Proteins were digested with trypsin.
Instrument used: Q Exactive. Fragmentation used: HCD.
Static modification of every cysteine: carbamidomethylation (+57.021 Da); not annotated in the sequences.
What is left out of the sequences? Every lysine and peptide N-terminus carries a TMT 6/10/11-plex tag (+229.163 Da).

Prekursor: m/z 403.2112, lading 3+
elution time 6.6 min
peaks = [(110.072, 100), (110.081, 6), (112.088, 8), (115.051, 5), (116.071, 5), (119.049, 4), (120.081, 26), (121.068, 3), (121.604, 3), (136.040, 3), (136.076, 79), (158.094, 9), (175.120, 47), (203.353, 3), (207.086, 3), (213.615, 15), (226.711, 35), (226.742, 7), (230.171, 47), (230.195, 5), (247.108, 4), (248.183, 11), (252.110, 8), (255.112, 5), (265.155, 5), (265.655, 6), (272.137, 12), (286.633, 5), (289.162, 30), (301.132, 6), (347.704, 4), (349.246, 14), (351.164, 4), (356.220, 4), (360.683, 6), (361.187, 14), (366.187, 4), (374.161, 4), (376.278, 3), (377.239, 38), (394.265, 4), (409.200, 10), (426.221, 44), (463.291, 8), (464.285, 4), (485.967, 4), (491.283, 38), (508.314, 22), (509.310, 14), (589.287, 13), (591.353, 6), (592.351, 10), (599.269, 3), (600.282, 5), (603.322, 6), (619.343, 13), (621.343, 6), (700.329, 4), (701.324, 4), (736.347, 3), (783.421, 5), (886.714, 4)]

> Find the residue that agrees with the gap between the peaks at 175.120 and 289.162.
For a gap of 114.042, the match is asparagine (N), with residue mass 114.043.

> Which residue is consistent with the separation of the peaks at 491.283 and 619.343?
Gap: 128.060 | Match: glutamine (Q) | Residue mass: 128.059

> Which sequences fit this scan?
1. FNQYHNR, probability 90%

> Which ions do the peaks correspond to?
110.072,Imm-H
112.088,Imm-R-NH3
120.081,Imm-F
136.076,Imm-Y
158.094,y1-NH3
175.120,y1
213.615,y3(2+)
230.171,whole tag
252.110,internal HN
272.137,y2-NH3
286.633,y4-NH3(2+)
289.162,y2
301.132,internal YH
349.246,a1
377.239,b1
409.200,y3-NH3
426.221,y3
463.291,a2
491.283,b2
589.287,y4
619.343,b3

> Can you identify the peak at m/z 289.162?
The peak at m/z 289.162 is the ion y2, which here means the last 2 residues (NR), charge 1+.